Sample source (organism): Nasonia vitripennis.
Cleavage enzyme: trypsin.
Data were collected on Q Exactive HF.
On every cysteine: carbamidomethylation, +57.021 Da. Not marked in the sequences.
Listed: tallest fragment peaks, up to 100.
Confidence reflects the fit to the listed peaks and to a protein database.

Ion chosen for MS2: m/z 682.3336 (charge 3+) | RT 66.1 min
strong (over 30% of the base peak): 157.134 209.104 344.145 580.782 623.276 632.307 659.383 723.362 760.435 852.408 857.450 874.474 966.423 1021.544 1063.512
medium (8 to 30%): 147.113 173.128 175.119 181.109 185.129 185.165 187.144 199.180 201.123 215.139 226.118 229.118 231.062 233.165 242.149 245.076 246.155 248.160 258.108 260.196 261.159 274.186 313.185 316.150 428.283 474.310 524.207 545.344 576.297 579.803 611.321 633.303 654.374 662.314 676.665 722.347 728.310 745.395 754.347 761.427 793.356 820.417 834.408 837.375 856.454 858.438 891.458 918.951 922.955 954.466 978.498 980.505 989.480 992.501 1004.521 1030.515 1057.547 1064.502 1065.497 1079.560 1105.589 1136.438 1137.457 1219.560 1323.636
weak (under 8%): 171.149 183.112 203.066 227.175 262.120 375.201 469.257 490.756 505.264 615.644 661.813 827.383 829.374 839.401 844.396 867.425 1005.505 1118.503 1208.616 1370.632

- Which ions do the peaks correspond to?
  y1+ 147.113, y2+ 248.160, y4+ 505.264, y5+ 576.297, y6+ 723.362, y7+ 852.408, y8+ 980.505, y8++ 490.756, y9+ 1079.560, y10+ 1208.616, y11+ 1323.636, y11++ 662.314, y16++ 918.951, y17++ 954.466, b2+ 209.104, b5+ 524.207, b6+ 623.276, b7+ 722.347, b8+ 837.375, b9+ 966.423, b10+ 1065.497, b12++ 661.813, y7-H2O+ 834.408, a2+ 181.109, precursor-NH3+++ 676.665, internal AAD 258.108

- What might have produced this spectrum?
  HAADEVVDEVKEFAQETK - 99%
Further peaks fit a co-eluting peptide: DDLFNTNASIVR (2+), giving y1+ 175.119, b2+ 231.062, y2+ 274.186, b3+ 344.145, y5+ 545.344, y6+ 659.383, y7+ 760.435, y8+ 874.474, y9+ 1021.544